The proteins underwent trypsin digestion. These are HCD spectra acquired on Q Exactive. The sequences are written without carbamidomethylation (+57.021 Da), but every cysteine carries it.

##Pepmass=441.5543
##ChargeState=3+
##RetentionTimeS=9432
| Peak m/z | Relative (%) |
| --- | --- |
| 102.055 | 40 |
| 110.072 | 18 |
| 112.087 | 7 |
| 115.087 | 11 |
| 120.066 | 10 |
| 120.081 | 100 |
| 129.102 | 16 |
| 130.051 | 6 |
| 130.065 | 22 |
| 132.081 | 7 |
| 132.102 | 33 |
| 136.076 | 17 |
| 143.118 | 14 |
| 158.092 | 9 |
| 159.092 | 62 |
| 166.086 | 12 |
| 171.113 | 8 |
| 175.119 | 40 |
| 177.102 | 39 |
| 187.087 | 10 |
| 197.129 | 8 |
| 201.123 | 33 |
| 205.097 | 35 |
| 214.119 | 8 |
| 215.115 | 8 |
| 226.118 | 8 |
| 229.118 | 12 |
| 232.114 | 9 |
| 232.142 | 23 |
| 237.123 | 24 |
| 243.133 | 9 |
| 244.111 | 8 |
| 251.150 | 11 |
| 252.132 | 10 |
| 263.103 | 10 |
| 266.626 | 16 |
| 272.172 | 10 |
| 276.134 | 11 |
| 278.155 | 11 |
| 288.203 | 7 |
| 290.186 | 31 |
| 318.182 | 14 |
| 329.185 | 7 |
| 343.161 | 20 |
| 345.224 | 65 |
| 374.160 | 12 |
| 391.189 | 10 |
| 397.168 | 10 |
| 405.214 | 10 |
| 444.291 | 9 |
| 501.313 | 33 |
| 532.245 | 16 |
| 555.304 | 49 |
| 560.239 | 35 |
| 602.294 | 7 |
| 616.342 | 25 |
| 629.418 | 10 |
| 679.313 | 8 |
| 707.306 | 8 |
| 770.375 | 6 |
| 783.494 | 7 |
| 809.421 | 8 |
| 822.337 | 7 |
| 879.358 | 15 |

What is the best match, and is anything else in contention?
#1 RCGWFDGVIGR - high

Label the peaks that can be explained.
175.119 (y1+) | 232.142 (y2+) | 345.224 (y3+) | 444.291 (y4+) | 501.313 (y5+) | 616.342 (y6+) | 374.160 (b3+) | 560.239 (b4+) | 707.306 (b5+) | 822.337 (b6+) | 879.358 (b7+) | 158.092 (y1-NH3+) | 215.115 (y2-NH3+) | 532.245 (a4+) | 679.313 (a5+) | 112.087 (immonium R-NH3) | 120.081 (immonium F) | 159.092 (immonium W)

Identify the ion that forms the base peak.
The ion immonium F accounts for m/z 120.081: the immonium ion of phenylalanine.

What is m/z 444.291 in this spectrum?
At m/z 444.291: y4+, corresponding to the last 4 residues (VIGR), charge 1+.

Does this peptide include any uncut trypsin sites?
Yes: after R1 (1 in all).